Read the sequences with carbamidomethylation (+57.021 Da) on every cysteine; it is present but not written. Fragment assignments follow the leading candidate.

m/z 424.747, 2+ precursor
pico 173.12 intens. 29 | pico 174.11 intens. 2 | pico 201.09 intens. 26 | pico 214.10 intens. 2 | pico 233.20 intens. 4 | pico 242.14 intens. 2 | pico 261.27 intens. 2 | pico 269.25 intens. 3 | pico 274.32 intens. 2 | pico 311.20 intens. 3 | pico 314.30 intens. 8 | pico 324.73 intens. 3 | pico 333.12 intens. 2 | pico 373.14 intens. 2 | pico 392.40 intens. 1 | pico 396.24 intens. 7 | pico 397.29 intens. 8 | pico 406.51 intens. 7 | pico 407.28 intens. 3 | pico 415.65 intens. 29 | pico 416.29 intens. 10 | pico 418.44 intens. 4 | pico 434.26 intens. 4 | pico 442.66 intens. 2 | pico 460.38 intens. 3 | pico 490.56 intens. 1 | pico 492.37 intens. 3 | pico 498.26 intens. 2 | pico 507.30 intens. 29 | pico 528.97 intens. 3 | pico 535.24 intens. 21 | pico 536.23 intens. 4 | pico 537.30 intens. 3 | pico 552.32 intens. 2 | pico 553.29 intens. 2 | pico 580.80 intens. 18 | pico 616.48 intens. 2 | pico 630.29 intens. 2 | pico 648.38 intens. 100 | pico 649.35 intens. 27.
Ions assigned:
m/z 333.12: y2
m/z 434.26: y3
m/z 535.24: y4
m/z 648.38: y5
m/z 324.73: y5(2+)
m/z 201.09: b2
m/z 314.30: b3
m/z 397.29: b4-H2O
m/z 173.12: a2
m/z 415.65: precursor-H2O(2+)
m/z 536.23: y4 13C
m/z 649.35: y5 13C
Possible sequences:
  SLLTTWK: almost certain
Molecular formula: C40H65N9O11
Theoretical neutral mass: 847.4804 Da
Share of listed intensity explained: 67%
Bond coverage: 4 of 6
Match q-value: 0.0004
Measured neutral mass: 847.479 Da
Order taken from the database: S1-L2, W6-K7

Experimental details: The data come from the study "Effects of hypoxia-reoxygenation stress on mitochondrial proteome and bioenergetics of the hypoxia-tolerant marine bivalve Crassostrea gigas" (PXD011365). Derived from Magallana gigas. The sample: material: gill mitochondria; extract: phosphoprotein-enriched mitochondrial proteins. Digestion: trypsin. Expect fragment mass errors of up to 0.5 m/z.